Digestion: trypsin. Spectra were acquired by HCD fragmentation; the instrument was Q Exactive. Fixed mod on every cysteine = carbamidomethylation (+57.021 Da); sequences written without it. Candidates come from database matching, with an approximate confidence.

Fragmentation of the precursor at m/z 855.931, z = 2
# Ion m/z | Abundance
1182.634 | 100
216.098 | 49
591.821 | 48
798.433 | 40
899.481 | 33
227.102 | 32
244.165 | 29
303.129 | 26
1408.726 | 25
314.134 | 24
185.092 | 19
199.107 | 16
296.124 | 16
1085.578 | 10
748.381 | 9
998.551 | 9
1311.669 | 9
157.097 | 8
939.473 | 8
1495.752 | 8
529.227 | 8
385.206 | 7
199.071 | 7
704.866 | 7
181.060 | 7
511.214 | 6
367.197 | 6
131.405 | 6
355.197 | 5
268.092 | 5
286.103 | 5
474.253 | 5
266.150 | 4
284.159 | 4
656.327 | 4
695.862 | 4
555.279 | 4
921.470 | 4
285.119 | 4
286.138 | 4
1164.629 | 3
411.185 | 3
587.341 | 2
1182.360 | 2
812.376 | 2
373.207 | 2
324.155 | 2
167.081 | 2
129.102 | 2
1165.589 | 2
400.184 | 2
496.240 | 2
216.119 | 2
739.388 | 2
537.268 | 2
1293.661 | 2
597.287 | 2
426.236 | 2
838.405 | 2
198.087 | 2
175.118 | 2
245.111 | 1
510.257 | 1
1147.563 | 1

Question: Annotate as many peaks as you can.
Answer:
y2 +PK 244.165
y3 +E 373.207
y4 +T 474.253
y5 +L 587.341
y7 +PN 798.433
y8 +T 899.481
y9 +V 998.551
y10 +S 1085.578
y11 +P 1182.634
y11++ 591.821
y12 +E 1311.669
y13 +P 1408.726
y13++ 704.866
y14 +S 1495.752
y14++ 748.381
b2 +SQ 216.098
b3 +S 303.129
b4 +P 400.184
b5 +E 529.227
b8 +PSV 812.376
y1-H2O 129.102
y3-H2O 355.197
y11-H2O 1164.629
y12-H2O 1293.661
y13-H2O++ 695.862
y14-H2O++ 739.388
b2-H2O 198.087
b2-NH3 199.071
b3-H2O 285.119
b3-NH3 286.103
b5-H2O 511.214
int(SP-CO) 157.097
int(SP-H2O) 167.081
int(SP) 185.092
int(TP) 199.107
int(PE) 227.102
int(PSV-H2O) 266.150
int(PSV) 284.159
int(SPE-H2O) 296.124
int(SPE) 314.134
int(PEP) 324.155
int(PSVT) 385.206
int(SPEP) 411.185
int(TPNL) 426.236
int(PEPSV) 510.257
int(PNLTE) 555.279

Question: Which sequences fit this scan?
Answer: SQSPEPSVTPNLTEPK
Confidence in the match: firm, 99%

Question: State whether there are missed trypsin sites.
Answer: Missed sites: 0.

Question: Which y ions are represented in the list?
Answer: y2, y3, y4, y5, y7, y8, y9, y10, y11, y12, y13 and y14.